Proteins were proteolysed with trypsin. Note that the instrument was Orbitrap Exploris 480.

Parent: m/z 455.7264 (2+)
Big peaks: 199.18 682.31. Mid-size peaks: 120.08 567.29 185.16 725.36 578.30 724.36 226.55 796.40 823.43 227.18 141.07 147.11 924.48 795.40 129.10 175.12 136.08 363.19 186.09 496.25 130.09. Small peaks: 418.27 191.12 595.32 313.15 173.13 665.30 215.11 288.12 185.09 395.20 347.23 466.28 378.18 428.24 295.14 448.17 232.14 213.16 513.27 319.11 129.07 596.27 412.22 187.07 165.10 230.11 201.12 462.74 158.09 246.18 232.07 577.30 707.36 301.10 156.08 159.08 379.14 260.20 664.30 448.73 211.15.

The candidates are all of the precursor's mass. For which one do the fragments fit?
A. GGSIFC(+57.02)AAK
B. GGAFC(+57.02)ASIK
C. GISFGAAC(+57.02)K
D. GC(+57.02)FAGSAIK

The answer is B. Looking at matched b and y ions, we get 2 for A, 9 for B, 2 for C and 3 for D.

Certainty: 99%
Matched peaks:
imm. F	120.08
y1-H2O	129.10
y1-NH3	130.09
y1	147.11
a3	158.09
b3	186.09
y4-NH3 2+	201.12
y2	260.20
internal C(+57.02)AS-H2O	301.10
internal C(+57.02)AS	319.11
y3	347.23
y6 2+	363.19
y4	418.27
y5	578.30
y6-H2O	707.36
y6	725.36
y7	796.40
Probable co-eluting peptide: LIDATYGR, charge 2, m/z 454.75; its peaks: y1 175.12, b2 227.18, y2 232.14, y3 395.20, y4 496.25, y5 567.29, y6 682.31, y7 795.40